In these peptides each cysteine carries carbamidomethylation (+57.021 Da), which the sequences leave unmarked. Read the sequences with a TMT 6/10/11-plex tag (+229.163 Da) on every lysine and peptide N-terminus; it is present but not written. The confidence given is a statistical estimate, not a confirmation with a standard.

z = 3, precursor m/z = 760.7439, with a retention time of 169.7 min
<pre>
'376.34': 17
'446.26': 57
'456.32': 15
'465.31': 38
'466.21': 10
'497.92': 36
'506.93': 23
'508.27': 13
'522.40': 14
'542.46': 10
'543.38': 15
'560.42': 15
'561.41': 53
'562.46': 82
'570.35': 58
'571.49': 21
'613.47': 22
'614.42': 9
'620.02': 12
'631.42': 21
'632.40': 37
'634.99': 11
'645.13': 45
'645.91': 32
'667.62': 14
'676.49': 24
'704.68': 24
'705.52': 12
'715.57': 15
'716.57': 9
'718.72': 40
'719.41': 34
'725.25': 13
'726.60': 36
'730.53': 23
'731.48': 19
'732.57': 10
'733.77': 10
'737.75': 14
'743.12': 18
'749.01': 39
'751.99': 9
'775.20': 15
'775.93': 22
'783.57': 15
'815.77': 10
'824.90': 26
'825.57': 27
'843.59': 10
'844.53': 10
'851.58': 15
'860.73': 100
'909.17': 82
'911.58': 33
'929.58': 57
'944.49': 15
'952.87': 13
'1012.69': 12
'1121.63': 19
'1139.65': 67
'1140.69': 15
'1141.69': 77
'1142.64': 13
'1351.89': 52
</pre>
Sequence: QLAALGQTEPLPAEAPW(diox)AR
How sure: highly likely
Alternatives: none in contention
Elemental formula: C99[13C]4H163N26[15N]O31
Intensity explained: 60%
Precursor neutral mass: 2279.210 Da
Residues the ladder does not order: Q1-A3, A13-E14, W17-R19
Assigned peaks: y4 561.41; y5 632.40; y8 929.58; y8(2+) 465.31; y10 1139.65; y10(2+) 570.35; y11(2+) 634.99; b3 542.46; b4 613.47; b5 726.60; b6 783.57; b7 911.58; b8 1012.69; b9 1141.69; b10(2+) 620.02; b11 1351.89; b12(2+) 725.25; b15(2+) 860.73; b16(2+) 909.17; y3-H2O 446.26; y4-H2O 543.38; y10-H2O 1121.63; b9-H2O(2+) 562.46; b11-H2O(2+) 667.62; b15-H2O(2+) 851.58; b11(2+) or y12-H2O(2+) 676.49; y10 M+1 1140.69; b9 M+1 1142.64

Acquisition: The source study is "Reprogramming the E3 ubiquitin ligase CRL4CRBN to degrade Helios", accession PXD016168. Sample: Homo sapiens. Enzyme used for proteolysis: trypsin. Fragment spectra were generated by CID and measured on Orbitrap Fusion Lumos. Fragment m/z values are accurate only to about 0.5.